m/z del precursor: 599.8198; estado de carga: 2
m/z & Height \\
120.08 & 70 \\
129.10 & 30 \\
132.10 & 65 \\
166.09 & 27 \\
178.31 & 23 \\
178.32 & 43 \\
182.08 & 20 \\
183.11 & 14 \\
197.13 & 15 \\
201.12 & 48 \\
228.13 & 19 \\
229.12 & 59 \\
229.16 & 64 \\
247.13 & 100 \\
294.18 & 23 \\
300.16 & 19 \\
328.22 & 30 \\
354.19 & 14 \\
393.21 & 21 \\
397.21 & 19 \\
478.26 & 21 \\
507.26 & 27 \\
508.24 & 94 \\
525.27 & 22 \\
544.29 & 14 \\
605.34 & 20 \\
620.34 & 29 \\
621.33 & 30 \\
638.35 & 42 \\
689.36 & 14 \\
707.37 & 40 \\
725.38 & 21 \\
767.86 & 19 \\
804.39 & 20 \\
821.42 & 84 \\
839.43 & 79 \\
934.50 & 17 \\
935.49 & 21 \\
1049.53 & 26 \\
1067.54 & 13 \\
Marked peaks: 132.10 is y1, 247.13 is y2, 525.27 is b5, 638.35 is b6, 725.38 is b7, 839.43 is b8, 1067.54 is b10, 229.12 is y2-H2O, 393.21 is b4-NH3, 507.26 is b5-H2O, 508.24 is b5-NH3, 620.34 is b6-H2O, 621.33 is b6-NH3, 707.37 is b7-H2O, 821.42 is b8-H2O, 934.50 is b9-H2O, 935.49 is b9-NH3, 1049.53 is b10-H2O, 183.11 is internal-LS-H2O, 201.12 is internal-LS, 228.13 is internal-NL, 300.16 is internal-LAN[Deamidated], 397.21 is internal-PLAN[Deamidated]
Peptide: QPLAN[Deamidated]LSNLDL
Confidence: highly likely, 95%
Chemical formula: C52H87N13O19
Matched intensity: 66%
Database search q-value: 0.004
Protein: Vasorin (VASN, Q6EMK4)
Residues: 97-107
Species: Homo sapiens

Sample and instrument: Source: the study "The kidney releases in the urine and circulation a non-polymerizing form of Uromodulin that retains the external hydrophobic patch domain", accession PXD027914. The sample analysed here came from Homo sapiens. Sample conditions: method: Orbitrap Fusion Lumos, chymotrypsin digest, EThcD. Cleaved with chymotrypsin. Acquired with HCD fragmentation.